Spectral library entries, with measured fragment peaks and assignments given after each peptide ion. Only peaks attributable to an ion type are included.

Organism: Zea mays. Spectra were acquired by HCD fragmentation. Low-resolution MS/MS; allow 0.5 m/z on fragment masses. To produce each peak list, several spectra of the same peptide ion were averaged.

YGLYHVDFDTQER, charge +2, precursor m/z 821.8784
```
910.49 100% [y7]
1009.55 86% [y8]
1146.60 70% [y9]
795.47 55% [y6]
573.75 52% [y9++]
634.45 40% [b5]
533.35 39% [y4]
175.15 30% [y1]
655.59 30% [y10++]
911.38 30% [y7 isotope]
1147.59 28% [y9 isotope]
1010.58 27% [y8 isotope]
334.16 25% [b3]
733.31 24% [b6]
606.41 22% [a5]
740.64 22% [y12++]
221.13 17% [b2]
796.42 16% [y6 isotope]
534.43 13% [y4 isotope]
1309.75 12% [y10]
469.41 10% [a4]
848.55 10% [b7]
```
Estimated confidence: confident, 99%

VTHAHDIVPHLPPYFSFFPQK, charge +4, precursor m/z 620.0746
```
372.34 100% [y3]
873.56 76% [b8]
554.51 64% [b10++]
753.49 51% [y6]
1220.70 48% [b11]
136.00 43% [imm(Y)]
611.03 42% [b11++]
519.38 39% [y4]
373.35 32% [y3 isotope]
874.54 28% [b8 isotope]
1221.73 27% [b11 isotope]
774.52 26% [b7]
789.73 26% [b14++]
629.61 25% [y10++]
666.43 23% [y5]
661.43 23% [b6]
900.55 22% [y7]
659.58 21% [b12++]
1107.65 20% [b10]
437.45 15% [b8++]
485.98 13% [b9++]
258.21 11% [y2-NH3]
901.61 11% [y7 isotope]
520.39 10% [y4 isotope]
275.17 9% [y2]
546.32 9% [b5]
1108.64 9% [b10 isotope]
855.63 8% [b8-H2O]
354.30 8% [y3-H2O]
```
Estimated confidence: confident, 99%

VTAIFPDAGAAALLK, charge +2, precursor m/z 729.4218
```
926.48 100% [y10]
254.04 90% [b3-H2O]
183.15 49% [b2-H2O]
1073.56 48% [y11]
120.21 45% [imm(F)]
463.67 35% [y10++]
173.04 33% [a2]
272.08 30% [b3]
201.05 28% [b2]
357.18 27% [a4]
1074.48 26% [y11 isotope]
714.45 19% [y8]
594.07 17% [y12++]
385.20 15% [b4]
444.22 13% [y4]
829.46 13% [y9]
147.09 12% [y1]
537.25 12% [y11++]
1257.69 11% [y13]
515.36 10% [y5]
643.33 10% [y7]
260.10 9% [y2]
532.28 9% [b5]
1186.77 8% [y12]
373.25 8% [y3]
```
Estimated confidence: confident, 99%

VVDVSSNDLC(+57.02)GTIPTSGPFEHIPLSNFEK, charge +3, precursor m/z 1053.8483
```
900.82 100% [y16++ or b18++]
834.53 78% [y7]
314.27 56% [b3]
835.52 42% [y7 isotope]
171.20 33% [a2]
1799.95 29% [y16 or b18]
199.14 22% [b2]
385.30 16% [a4]
1116.36 14% [y20++]
957.40 14% [y17++]
624.44 13% [y5]
1374.48 13% [y25++]
891.69 12% [b18-H2O++ or y16-H2O++]
801.72 12% [y14++]
817.48 11% [y7-NH3]
947.64 10% [y8]
413.31 10% [b4]
816.54 10% [b8 or y7-H2O]
930.48 9% [y8-NH3]
1084.65 9% [y9]
1330.92 9% [y24++]
1172.91 8% [y21++]
500.30 8% [b5]
1514.85 7% [y13]
1035.99 7% [y19++]
423.31 6% [y3]
1085.64 6% [y9 isotope]
818.54 6% [y7-NH3 isotope]
799.38 6% [b8-NH3]
```
Estimated confidence: confident, 99%